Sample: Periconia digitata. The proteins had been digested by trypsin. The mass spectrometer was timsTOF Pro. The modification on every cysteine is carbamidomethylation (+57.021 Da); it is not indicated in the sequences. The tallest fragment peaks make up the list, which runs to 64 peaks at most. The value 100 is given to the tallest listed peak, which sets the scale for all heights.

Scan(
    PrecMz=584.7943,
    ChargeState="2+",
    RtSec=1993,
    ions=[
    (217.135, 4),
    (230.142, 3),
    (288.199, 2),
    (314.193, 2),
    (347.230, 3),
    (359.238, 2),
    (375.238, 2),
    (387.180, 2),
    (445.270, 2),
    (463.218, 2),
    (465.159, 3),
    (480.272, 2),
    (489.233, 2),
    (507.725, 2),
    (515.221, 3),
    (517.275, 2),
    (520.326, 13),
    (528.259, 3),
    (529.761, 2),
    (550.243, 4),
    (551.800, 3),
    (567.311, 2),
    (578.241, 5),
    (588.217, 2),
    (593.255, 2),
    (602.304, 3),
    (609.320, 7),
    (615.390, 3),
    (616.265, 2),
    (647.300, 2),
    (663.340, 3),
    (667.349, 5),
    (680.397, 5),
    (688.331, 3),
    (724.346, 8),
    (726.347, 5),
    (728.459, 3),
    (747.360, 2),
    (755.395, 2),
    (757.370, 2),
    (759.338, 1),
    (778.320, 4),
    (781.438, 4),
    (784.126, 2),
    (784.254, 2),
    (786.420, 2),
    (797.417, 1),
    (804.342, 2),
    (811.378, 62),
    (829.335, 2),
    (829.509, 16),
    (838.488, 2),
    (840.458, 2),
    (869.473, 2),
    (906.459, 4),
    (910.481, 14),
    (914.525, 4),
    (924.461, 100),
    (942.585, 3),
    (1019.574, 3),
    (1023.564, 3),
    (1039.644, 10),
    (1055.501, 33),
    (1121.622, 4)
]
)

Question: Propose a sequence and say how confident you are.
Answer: IMLSDFDLSK
Confidence: near certain

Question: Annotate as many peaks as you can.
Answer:
ion	m/z
y8	924.461
y7	811.378
y9	1055.501
y6	724.346
y5	609.320
a2	217.135
y8-H2O	906.459
y9²⁺	528.259
y3	347.230
internal SDFD	465.159
internal LSDF	463.218

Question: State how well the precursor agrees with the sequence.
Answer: -9.0 ppm, based on a calculated m/z of 584.7996.